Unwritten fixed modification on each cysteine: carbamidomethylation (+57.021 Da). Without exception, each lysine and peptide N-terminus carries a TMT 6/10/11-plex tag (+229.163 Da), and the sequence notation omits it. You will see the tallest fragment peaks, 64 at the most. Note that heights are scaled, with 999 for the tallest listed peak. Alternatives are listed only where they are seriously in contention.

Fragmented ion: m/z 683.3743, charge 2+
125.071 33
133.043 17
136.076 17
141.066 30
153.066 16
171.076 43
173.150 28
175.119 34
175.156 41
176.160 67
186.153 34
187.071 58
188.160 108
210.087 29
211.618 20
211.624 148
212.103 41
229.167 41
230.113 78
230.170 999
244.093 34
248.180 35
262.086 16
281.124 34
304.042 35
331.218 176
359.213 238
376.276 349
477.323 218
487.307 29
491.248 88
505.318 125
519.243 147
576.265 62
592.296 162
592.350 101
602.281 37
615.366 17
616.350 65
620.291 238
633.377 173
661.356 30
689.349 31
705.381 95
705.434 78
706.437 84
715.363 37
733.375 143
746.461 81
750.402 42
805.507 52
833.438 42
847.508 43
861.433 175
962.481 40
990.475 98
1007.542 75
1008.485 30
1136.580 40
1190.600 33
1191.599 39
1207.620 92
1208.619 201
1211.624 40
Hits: {"ECTIQEK": "99%"}
PTMs: only the fixed ones | Explained intensity: 63% | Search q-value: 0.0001 | Stretches of unproven order: none
Annotated peaks: tag ion 230.17, y1 376.28, b3 620.29, b1 359.21, a1 331.22, b5 861.43, y3 633.38, a3 592.30, b2 519.24, b4 733.38, y2 505.32, b6 990.48, a4 705.38, a2 491.25, y4 746.46, y6 1007.54, y3-NH3 616.35, y5 847.51, a5 833.44, a6 962.48, b4-H2O 715.36, b3-H2O 602.28, y2-H2O 487.31, y3-H2O 615.37, immonium C(cam) 133.04, int. CT 262.09

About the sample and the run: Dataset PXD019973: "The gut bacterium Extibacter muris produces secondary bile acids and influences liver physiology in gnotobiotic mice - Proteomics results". Sample origin: Mus musculus. Experimental condition: material: liver. Protein digestion was performed with trypsin. The spectra were recorded on Q Exactive HF.